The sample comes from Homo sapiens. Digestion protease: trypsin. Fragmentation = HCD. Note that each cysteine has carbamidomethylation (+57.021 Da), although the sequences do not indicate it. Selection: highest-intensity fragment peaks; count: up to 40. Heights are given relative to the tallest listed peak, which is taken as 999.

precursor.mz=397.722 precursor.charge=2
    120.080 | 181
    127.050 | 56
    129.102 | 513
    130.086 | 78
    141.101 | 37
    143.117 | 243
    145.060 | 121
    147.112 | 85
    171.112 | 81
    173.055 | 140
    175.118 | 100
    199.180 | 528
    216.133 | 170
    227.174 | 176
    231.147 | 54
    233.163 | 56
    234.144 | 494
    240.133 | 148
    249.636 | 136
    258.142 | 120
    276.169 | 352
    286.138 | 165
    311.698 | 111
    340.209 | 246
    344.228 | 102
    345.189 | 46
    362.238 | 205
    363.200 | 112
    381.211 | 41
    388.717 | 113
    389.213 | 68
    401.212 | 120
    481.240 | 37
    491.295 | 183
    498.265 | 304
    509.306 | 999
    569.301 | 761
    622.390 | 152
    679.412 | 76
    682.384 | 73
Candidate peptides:
- DGLFKSK | very high
Modifications: none | Formula: C36H59N9O11 | Monoisotopic mass: 793.4334 Da | Intensity explained: 66% | Bonds covered: 6 of 6 | Protein: Multivesicular body subunit 12B (MVB12B, Q9H7P6) | Protein positions: 83-89 | Organism: Homo sapiens | Neutral mass: 793.429 Da | Residues the ladder does not order: none
Peak labels: 120.080 immonium F, 129.102 y1-H2O, 130.086 y1-NH3, 143.117 GL-CO internal, 145.060 a2, 147.112 y1, 171.112 GL internal, 173.055 b2, 216.133 y2-H2O, 234.144 y2, 258.142 a3, 276.169 FK internal, 286.138 b3, 311.698 y5^2, 340.209 y6^2, 344.228 y3-H2O, 345.189 FKS-H2O internal, 362.238 y3, 363.200 FKS internal, 388.717 prec-H2O^2, 389.213 prec-NH3^2, 491.295 y4-H2O, 509.306 y4, 622.390 y5, 679.412 y6